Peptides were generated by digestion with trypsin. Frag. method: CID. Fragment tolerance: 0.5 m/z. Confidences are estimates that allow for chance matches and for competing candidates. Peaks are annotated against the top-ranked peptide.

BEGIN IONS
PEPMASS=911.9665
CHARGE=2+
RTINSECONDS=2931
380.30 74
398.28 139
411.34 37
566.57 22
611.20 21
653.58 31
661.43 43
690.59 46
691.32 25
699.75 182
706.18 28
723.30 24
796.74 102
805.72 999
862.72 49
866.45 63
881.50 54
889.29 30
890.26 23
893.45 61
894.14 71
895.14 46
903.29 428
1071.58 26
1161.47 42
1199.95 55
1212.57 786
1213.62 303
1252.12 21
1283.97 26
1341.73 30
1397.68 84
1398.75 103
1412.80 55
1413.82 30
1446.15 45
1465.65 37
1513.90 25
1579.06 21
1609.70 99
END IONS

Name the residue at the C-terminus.
K (lysine).

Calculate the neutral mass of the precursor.
In daltons, 1821.918, from (m/z − 1.00728) × 2.

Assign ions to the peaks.
y14(2+) 805.72, y10 1212.57, parent-H2O(2+) 903.29, y10 isotope 1213.62, y12(2+) 699.75, a4 398.28, y14-H2O(2+) 796.74, y14 1609.70, y12 1397.68, b13 1412.80, y7 881.50, y15(2+) 862.72, y3 411.34, y5 653.58, b13 isotope 1413.82, b10 1071.58, b14 1513.90, b7-NH3 691.32, b6 611.20

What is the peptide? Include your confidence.
#1 VNPDGKPAYEVLETYK: 99%

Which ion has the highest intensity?
The signal at m/z 805.72 corresponds to y14(2+), namely the last 14 residues (PDGKPAYEVLETYK), charge 2+.

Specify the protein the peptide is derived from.
Isoleucine--tRNA ligase (ileS, A0A1M6B3W7, Butyrivibrio fibrisolvens), residues 274 to 289.

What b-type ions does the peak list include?
b6, b10, b13 and b14.

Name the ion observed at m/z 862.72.
The ion y15(2+) gives the peak at m/z 862.72; it corresponds to the last 15 residues (NPDGKPAYEVLETYK), charge 2+.